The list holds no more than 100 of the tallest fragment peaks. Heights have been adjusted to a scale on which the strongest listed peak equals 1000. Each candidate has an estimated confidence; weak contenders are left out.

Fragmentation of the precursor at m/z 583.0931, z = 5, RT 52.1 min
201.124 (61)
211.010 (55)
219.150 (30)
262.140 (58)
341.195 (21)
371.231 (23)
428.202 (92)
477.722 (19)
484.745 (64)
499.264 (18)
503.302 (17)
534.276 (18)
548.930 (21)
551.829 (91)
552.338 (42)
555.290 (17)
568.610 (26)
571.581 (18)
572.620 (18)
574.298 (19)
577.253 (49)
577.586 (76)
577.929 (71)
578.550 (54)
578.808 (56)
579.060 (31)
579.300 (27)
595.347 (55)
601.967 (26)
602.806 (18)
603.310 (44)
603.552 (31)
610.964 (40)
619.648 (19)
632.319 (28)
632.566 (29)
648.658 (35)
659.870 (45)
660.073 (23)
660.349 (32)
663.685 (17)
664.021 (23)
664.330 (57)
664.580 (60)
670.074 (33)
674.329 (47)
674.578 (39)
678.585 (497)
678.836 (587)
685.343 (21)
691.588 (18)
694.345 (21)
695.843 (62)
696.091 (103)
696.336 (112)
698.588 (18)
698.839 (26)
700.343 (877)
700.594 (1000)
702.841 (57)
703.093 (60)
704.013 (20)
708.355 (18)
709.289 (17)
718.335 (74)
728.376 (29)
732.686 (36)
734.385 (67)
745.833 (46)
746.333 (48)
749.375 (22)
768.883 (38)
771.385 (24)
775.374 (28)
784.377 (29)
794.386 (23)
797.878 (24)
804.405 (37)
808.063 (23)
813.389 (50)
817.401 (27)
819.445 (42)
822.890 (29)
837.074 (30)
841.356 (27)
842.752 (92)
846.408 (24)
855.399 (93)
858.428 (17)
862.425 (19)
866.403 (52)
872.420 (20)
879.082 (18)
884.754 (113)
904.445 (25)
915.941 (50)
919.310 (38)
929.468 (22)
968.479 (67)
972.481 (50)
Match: LSGQDVERGTFSHRHHVLHDQNVDK (confidence 90%)
Modifications: none
Formula: C123H191N43O40
Calculated monoisotopic mass: 2910.4233 Da
Mass error: +2.0 ppm
Cleavages seen: 12 of 24
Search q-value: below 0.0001
Protein's organism: Mus musculus
Observed mass: 2910.429 Da
Explained peaks: 201.124 b(2) | 262.140 y(2) | 428.202 y(7) 2+ | 484.745 y(8) 2+ | 534.276 y(9) 2+ | 602.806 y(10) 2+ | 603.310 y(5) | 648.658 b(17) 3+ | 698.839 b(13)-H2O 2+ | 718.335 y(6) | 728.376 y(18) 3+ | 771.385 y(19) 3+ | 804.405 y(20) 3+ | 842.752 y(21) 3+ | 855.399 y(7) | 904.445 y(23) 3+ | 968.479 y(8) | 972.481 b(17) 2+

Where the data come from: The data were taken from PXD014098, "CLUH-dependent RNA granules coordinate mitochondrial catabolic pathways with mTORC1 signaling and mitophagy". Sample source (organism): Mus musculus. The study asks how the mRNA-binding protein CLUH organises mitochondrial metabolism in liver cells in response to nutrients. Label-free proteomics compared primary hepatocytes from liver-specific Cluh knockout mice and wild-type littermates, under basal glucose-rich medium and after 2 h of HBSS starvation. Recorded for this sample: material: primary hepatocytes; genotype: liver-specific Cluh knockout. The proteins were cleaved with trypsin. Instrument: Q Exactive; fragmentation: HCD.